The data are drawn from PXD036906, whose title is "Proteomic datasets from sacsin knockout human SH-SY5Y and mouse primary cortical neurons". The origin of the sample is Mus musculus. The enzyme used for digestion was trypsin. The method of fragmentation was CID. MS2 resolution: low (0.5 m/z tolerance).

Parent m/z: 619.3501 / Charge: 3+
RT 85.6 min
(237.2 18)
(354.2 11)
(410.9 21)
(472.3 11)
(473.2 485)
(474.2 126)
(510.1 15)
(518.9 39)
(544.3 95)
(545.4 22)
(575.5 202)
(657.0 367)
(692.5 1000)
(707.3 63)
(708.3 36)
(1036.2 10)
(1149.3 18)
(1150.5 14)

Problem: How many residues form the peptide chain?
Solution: 11 residues.

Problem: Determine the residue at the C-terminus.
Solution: K (lysine).

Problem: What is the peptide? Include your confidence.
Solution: [TMT6plex]-WELNTYLYAPK[TMT6plex] - near certain

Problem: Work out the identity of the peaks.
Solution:
m/z 410.9: y(5)++
m/z 473.2: y(2)
m/z 474.2: y(2) isotope
m/z 518.9: b(6)++
m/z 544.3: y(3)
m/z 545.4: y(3) isotope
m/z 575.5: b(7)++
m/z 657.0: b(8)++
m/z 692.5: b(9)++
m/z 707.3: y(4)
m/z 708.3: y(4) isotope

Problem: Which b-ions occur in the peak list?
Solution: b6, b7, b8 and b9.

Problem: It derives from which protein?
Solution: Protein O-GlcNAcase (Oga, Q9EQQ9), residues 88 to 98.

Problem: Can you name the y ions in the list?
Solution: y2, y3, y4 and y5.